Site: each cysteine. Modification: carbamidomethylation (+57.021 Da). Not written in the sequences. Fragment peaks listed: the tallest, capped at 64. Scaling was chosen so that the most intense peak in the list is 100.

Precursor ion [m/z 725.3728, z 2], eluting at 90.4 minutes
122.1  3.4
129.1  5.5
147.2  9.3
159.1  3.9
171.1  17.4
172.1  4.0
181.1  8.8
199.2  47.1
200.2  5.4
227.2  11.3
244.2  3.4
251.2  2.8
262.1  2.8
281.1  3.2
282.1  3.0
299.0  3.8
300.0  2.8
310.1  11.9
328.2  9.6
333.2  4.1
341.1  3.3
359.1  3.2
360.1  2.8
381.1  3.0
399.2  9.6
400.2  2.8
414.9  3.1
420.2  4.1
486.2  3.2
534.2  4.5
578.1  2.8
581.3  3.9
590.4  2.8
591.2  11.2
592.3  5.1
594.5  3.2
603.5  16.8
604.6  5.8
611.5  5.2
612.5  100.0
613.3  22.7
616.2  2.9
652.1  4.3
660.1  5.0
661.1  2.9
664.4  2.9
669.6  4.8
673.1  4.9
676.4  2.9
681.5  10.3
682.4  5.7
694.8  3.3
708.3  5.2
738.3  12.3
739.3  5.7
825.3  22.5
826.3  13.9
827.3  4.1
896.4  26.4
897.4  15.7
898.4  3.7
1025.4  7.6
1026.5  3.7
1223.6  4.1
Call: LLPTEASFGNSWK (high)
Molecular formula: C67H100N16O20; Calculated monoisotopic mass: 1448.7300 Da; Error: +0.7 ppm; Matched intensity: 60%; Protein match: Kielin/chordin-like protein (Kcp, Q3U492); Position in protein: 1364-1376; Organism: Mus musculus; Residues the ladder does not order: P3-T4
Labelled peaks: 129.1 (y1-H2O); 147.2 (y1); 159.1 (imm(W)); 199.2 (a2); 227.2 (b2); 333.2 (y2); 420.2 (y3); 534.2 (y4); 591.2 (y5); 592.3 (y5 iso1); 603.5 (y11-H2O++); 612.5 (y11++); 738.3 (y6); 739.3 (y6 iso1); 825.3 (y7); 826.3 (y7 iso1); 896.4 (y8); 897.4 (y8 iso1); 1025.4 (y9); 1026.5 (y9 iso1); 1223.6 (y11)

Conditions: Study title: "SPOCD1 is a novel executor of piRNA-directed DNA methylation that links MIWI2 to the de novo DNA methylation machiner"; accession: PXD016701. Source organism: Mus musculus. The sample: material: foetal testis; time: embryonic day 16.5; genotype: wild type; treatment: benzonase; extract: anti-HA immunoprecipitation. The sample was digested using trypsin. Spectra were recorded on Orbitrap Fusion Lumos using HCD fragmentation. Low-resolution MS/MS; allow 0.5 m/z on fragment masses.